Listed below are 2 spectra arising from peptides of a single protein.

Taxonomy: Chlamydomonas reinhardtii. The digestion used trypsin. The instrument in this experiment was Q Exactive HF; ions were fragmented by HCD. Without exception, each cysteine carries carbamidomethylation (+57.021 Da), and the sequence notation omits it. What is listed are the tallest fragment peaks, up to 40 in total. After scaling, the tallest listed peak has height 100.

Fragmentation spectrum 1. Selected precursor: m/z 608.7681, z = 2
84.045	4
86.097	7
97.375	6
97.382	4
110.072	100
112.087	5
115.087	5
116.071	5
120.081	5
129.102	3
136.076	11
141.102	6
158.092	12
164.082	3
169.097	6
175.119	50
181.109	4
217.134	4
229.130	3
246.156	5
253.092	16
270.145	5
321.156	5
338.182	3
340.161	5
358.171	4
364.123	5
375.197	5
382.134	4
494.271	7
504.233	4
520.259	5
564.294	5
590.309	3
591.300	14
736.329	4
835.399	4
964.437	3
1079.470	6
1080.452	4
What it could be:
#1 HDEVMTEAER: 0.99
Marked peaks: 84.045 is imm. E-18, 110.072 is imm. H, 112.087 is imm. R-17, 158.092 is y(1)-17, 175.119 is y(1), 253.092 is b(2), 358.171 is y(3)-17, 364.123 is b(3)-18, 375.197 is y(3), 382.134 is b(3), 504.233 is y(4), 736.329 is y(6), 835.399 is y(7), 964.437 is y(8), 1079.470 is y(9)

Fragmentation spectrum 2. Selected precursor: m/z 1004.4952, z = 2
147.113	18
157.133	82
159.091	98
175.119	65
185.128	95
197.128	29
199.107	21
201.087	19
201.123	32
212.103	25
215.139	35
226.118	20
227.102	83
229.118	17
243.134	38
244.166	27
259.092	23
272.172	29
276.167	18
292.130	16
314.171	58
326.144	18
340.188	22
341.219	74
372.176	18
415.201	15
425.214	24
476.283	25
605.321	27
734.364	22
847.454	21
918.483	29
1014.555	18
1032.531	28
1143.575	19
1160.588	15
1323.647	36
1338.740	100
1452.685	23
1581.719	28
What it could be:
#1 ALEIEEYQNAIEETVTR: 0.99
Marked peaks: 157.133 is a(2), 175.119 is y(1), 185.128 is b(2), 201.123 is int TV, 215.139 is int LE-28, 243.134 is int LE, 259.092 is int EE, 276.167 is y(2), 292.130 is int YQ, 314.171 is b(3), 372.176 is int EIE, 476.283 is y(4), 605.321 is y(5), 734.364 is y(6), 847.454 is y(7), 918.483 is y(8), 1032.531 is y(9), 1143.575 is y(10)-17, 1160.588 is y(10), 1323.647 is y(11), 1452.685 is y(12), 1581.719 is y(13)

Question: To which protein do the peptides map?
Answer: Uncharacterized protein (CHLRE_12g531800v5, A8IVW2).

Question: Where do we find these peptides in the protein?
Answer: ALEIEEYQNAIEETVTR (79-95), HDEVMTEAER (324-333).

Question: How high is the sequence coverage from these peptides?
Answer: They account for 27 of the protein's 507 residues (5%).